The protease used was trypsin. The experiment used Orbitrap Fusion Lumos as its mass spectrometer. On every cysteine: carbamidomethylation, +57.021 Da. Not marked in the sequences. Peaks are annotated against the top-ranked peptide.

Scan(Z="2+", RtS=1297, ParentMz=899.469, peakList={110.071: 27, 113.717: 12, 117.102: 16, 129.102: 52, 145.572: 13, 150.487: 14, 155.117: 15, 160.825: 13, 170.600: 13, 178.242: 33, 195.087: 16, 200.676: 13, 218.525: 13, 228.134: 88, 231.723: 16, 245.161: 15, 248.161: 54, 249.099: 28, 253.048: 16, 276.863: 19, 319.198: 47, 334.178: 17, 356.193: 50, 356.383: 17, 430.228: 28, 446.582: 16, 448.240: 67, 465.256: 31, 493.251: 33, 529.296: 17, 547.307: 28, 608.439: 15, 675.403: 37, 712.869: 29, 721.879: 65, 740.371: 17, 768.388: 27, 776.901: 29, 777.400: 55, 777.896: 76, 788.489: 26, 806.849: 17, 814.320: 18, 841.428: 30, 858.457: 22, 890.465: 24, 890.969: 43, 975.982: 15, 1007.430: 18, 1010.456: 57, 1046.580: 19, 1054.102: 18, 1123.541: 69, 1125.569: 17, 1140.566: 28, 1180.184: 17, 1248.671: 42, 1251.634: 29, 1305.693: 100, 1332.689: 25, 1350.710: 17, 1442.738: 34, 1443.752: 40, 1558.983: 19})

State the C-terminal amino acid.
Lysine [K].

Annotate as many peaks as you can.
248.161,y2 +TK
319.198,y3 +A
448.240,y4 +E
547.307,y5 +V
675.403,y6 +K
788.489,y7 +I
1046.580,y9 +EE
1248.671,y11 +TT
1305.693,y12 +G
1442.738,y13 +H
721.879,y13(2+)
228.134,b2 +VQ
356.193,b3 +Q
493.251,b4 +H
1010.456,b9
1123.541,b10 +I
1251.634,b11 +K
1350.710,b12 +V
740.371,b13(2+) +E
129.102,y1-H2O
430.228,y4-H2O
529.296,y5-H2O
712.869,y13-H2O(2+)
776.901,y14-H2O(2+)
777.400,y14-NH3(2+)
841.428,y15-NH3(2+)
1332.689,b12-H2O
465.256,a4
890.465,precursor-H2O(2+)
195.087,HG internal
110.071,immonium H
777.896,y14-NH3(2+) M+1
890.969,precursor-H2O(2+) M+1
1443.752,y13 M+1

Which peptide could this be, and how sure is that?
VQQHGTTEEIKVEATK
Confidence: high, 99%

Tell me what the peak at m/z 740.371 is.
The peak at m/z 740.371 comes from b13(2+), that is, the first 13 residues (VQQHGTTEEIKVE), charge 2+.

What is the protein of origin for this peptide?
TonB-dependent receptor (CTM46_10115, A0A2D3LMQ5), residues 117 to 132; the same sequence is also encoded elsewhere (other genes: 10).

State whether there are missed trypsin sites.
1, after K11.

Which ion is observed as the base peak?
The peak at m/z 1305.693 is the ion y12, which here means the last 12 residues (GTTEEIKVEATK), charge 1+.